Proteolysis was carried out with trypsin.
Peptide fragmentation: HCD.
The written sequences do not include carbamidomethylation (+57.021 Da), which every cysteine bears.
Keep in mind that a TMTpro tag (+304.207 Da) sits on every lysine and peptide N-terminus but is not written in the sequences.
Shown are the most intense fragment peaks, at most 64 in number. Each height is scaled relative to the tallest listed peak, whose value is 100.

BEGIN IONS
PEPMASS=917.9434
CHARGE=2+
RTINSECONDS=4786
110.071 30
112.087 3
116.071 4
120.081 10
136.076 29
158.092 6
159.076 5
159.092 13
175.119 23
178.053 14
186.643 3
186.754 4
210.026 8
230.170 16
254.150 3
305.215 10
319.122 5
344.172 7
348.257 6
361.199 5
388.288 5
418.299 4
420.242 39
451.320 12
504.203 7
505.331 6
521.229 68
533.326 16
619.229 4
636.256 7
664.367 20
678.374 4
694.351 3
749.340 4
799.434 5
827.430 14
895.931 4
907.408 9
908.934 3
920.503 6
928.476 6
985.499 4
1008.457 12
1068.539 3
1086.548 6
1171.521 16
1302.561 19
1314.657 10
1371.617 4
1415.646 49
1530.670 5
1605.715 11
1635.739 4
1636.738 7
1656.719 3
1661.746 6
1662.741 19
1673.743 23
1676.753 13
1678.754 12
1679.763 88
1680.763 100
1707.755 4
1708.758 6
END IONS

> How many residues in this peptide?
12 residues in total.

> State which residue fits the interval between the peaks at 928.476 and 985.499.
A difference of 57.023 is observed; it matches glycine (G), residue mass 57.021.

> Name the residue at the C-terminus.
Arginine (R).

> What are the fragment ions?
112.087 -> immonium R-NH3, 136.076 -> immonium Y, 158.092 -> y1-NH3, 159.076 -> int. TG, 159.092 -> immonium W, 175.119 -> y1, 305.215 -> whole tag, 344.172 -> y2-NH3, 361.199 -> y2, 420.242 -> b1, 504.203 -> y3-NH3, 505.331 -> a2, 521.229 -> y3, 533.326 -> b2, 619.229 -> y4-NH3, 636.256 -> y4, 664.367 -> b3, 749.340 -> y5, 799.434 -> a4, 827.430 -> b4, 907.408 -> y7, 908.934 -> p-H2O++, 928.476 -> b5, 985.499 -> b6, 1008.457 -> y8, 1068.539 -> b7-H2O, 1086.548 -> b7, 1171.521 -> y9, 1302.561 -> y10, 1314.657 -> b9, 1415.646 -> y11

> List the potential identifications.
DIMYTGTLDCWR 99%